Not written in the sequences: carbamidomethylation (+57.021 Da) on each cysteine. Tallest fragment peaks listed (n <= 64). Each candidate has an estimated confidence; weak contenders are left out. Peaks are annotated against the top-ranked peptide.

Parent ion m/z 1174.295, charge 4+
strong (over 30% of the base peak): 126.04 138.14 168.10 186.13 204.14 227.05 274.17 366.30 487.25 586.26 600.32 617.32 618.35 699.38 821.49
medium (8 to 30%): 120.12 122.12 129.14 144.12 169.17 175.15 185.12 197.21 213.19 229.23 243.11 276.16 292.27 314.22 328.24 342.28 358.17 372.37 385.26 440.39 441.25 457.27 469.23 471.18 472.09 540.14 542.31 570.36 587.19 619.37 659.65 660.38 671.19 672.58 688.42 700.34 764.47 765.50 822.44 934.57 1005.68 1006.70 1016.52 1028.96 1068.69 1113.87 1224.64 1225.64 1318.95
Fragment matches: none made
Candidate: no confident match

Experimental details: The sample was sourced from Homo sapiens. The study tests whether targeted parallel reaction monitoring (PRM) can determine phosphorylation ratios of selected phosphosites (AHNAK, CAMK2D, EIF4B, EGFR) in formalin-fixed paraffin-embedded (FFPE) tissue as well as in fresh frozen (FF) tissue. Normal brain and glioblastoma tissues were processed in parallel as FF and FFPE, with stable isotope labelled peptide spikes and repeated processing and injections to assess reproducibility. The sample: material: formalin-fixed paraffin-embedded brain tissue; clinical group: normal brain. MS used: Orbitrap Fusion Lumos. Low-resolution MS/MS; allow 0.5 m/z on fragment masses.